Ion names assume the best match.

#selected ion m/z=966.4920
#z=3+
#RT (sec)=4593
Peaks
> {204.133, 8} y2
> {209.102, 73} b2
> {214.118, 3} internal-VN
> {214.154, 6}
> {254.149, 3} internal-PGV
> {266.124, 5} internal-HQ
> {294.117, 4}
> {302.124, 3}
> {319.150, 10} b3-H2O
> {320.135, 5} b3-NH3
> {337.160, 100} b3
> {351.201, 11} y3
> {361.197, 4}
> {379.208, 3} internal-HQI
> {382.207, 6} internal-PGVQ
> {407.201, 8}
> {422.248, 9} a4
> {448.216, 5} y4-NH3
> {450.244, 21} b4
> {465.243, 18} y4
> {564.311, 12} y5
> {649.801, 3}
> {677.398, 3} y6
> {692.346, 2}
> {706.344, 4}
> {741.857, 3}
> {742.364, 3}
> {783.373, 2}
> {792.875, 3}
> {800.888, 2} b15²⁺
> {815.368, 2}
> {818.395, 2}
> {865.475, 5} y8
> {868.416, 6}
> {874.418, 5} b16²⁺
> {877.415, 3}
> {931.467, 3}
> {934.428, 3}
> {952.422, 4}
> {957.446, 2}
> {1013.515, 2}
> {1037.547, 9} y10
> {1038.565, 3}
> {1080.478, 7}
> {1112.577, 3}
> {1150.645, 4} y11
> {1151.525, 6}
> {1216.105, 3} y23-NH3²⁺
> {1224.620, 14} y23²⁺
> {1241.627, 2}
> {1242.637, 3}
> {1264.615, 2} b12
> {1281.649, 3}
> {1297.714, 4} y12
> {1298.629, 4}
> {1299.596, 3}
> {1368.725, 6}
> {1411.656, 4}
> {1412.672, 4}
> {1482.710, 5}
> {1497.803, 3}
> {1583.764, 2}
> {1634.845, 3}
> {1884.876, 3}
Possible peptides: {"AHQIPGVQTC[+57.0215]ATHQAFLATSTIVNFGK": "99%"}
Formula: C128H201N37O38S; Mass error: -3.9 ppm; Share of listed intensity explained: 71%; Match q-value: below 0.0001; Species: Nitrospira moscoviensis; Observed mass: 2896.454 Da; Residues the ladder does not order: A1-H2, P5-T12, H13-A15, A18-T19, S20-T21, G26-K27

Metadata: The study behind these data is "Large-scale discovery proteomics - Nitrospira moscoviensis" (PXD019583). The sample comes from Nitrospira moscoviensis. Sample details: run type: fraction series; strain: M-1; genome: NZ_CP011801.1; material: cells; medium: NOB mineral salts medium with nitrite; setting: membrane bioreactor, steady state; extract: soluble protein fraction, high pH reversed-phase fractionated; fraction: high pH fraction 8. The digesting enzyme was trypsin. MS/MS acquired on Q Exactive.